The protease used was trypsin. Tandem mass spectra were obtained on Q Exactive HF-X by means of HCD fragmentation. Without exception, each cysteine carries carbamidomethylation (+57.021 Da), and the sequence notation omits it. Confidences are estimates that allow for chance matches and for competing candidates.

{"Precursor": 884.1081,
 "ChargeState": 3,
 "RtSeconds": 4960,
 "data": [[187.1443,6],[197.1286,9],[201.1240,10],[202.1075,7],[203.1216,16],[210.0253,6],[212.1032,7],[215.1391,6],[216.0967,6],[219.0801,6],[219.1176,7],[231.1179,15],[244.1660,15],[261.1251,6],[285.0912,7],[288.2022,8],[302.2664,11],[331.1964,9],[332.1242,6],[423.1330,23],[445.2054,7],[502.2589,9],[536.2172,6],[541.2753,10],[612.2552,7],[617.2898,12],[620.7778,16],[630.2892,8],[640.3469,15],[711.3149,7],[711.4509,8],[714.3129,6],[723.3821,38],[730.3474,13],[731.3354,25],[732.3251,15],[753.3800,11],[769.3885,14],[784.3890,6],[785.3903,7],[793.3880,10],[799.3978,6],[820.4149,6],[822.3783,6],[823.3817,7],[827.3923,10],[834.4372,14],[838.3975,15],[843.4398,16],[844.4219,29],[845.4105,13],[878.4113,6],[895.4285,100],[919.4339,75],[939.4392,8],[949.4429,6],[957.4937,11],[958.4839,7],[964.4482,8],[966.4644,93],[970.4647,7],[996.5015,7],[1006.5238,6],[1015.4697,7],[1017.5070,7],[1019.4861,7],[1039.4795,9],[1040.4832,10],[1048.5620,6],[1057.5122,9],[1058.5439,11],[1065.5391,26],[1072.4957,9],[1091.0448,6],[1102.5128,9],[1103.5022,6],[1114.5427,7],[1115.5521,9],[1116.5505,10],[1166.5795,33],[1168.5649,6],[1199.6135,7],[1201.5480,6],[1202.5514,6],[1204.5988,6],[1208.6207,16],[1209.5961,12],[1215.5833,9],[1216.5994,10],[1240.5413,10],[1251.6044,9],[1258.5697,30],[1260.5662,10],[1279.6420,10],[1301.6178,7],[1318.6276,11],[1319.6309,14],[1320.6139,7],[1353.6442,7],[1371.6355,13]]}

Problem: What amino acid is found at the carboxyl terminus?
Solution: R, that is, arginine.

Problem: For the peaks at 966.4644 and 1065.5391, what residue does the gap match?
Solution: Here the gap is 99.0747, a match for valine (V) with its residue mass of 99.0684.

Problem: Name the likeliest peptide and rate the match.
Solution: {"WPSAVVEGGSSGSGLLTVAGDGSYQLR": "high"}

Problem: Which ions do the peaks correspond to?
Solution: {"288.2022": "y(2)", "723.3821": "y(6)", "838.3975": "y(7)", "895.4285": "y(8)", "966.4644": "y(9)", "1065.5391": "y(10)", "1166.5795": "y(11)", "541.2753": "b(5)", "640.3469": "b(6)", "769.3885": "b(7)", "970.4647": "b(10)", "1057.5122": "b(11)", "1201.5480": "b(13)", "1258.5697": "b(14)", "1371.6355": "b(15)", "878.4113": "y(8)-NH3", "949.4429": "y(9)-NH3", "1039.4795": "b(11)-H2O", "1240.5413": "b(14)-H2O", "1353.6442": "b(15)-H2O", "1040.4832": "b(11)-H2O 13C", "1202.5514": "b(13) 13C"}

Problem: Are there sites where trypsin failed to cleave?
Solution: No site was missed.

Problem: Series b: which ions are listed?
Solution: b5, b6, b7, b10, b11, b13, b14 and b15.